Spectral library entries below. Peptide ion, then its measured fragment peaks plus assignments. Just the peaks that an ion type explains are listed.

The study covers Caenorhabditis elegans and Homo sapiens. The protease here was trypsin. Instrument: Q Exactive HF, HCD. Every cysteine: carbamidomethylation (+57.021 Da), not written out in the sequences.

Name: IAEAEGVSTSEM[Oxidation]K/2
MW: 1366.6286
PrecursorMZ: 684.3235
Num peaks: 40
102.055 15 imm E
129.102 19 y1-18
130.086 5 y1-17
147.113 14 y1
157.134 59 a2
159.077 6 internal-EG-28
173.092 20 internal-AE-28
183.077 12 internal-AE-18
185.129 100 b2
187.072 9 internal-EG
201.087 51 internal-AE
230.150 5 y2-64
258.108 6 internal-AEG
272.124 23 internal-AEA
294.148 27 y2
312.119 7 internal-EAE-18
314.171 40 b3
330.129 5 internal-EAE
385.210 9 b4
401.167 9 internal-AEAE
405.179 6 y3-18
446.225 8 y4-64
510.222 15 y4
547.271 5 y5-64
611.271 12 y5
634.305 27 y6-64
698.303 42 y6
733.369 5 y7-64
790.395 27 y8-64
797.368 7 y7
854.394 34 y8
919.437 15 y9-64
965.428 5 y9-18
983.436 16 y9
990.474 20 y10-64
1054.474 15 y10
1119.516 12 y11-64
1183.525 11 y11
1190.558 8 y12-64
1254.555 9 y12
Certainty: near certain, 99%

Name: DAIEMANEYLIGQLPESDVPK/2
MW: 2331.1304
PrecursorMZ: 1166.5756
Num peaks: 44
186.087 8 internal-AN
187.071 12 b2
226.155 11 y2-18
227.103 13 internal-PE
243.134 15 internal-IE
244.093 8 internal-NE
244.166 66 y2
272.161 8 a3
299.172 10 internal-IGQ
300.155 30 b3
314.132 7 internal-PES
314.172 5 internal-AIE
315.132 8 internal-ANE
343.235 16 y3
374.174 5 internal-IEM
389.147 5 internal-NEY-18
407.155 12 internal-NEY
412.254 6 internal-LIGQ
429.159 38 internal-PESD
446.172 11 internal-EMAN
458.259 6 y4
520.240 7 internal-NEYL
528.230 44 internal-PESDV
545.293 19 y5
560.239 14 b5
603.281 5 a6
631.276 17 b6
728.296 7 b7-17
753.377 6 y7-18
771.389 100 y7
857.332 11 b8-17
874.362 27 b8
884.473 30 y8
995.503 6 y9-17
1012.528 7 y9
1020.396 9 b9-17
1037.426 14 b9
1069.553 80 y10
1150.510 7 b10
1182.635 29 y11
1295.722 22 y12
1458.786 17 y13
1701.873 10 y15
1772.904 8 y16
Certainty: near certain, 99%

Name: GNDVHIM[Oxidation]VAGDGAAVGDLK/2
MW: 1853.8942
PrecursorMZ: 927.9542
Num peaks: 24
129.103 83 y1-18
130.086 35 y1-17
147.113 100 y1
200.103 22 internal-GAA
260.198 91 y2
287.097 29 b3
432.245 39 y4
443.223 37 y10-17(2+)
495.232 37 a5
523.224 83 b5
531.309 26 y5
602.356 20 y6
608.313 26 a6
636.314 58 b6
712.336 19 b15(2+)
730.404 27 y8
735.378 28 y15(2+)
783.348 25 b7
882.413 22 b8
902.473 20 y10
973.491 40 y11
1219.604 28 y13
1260.603 22 b14-64
1332.680 21 y14
Certainty: near certain, 99%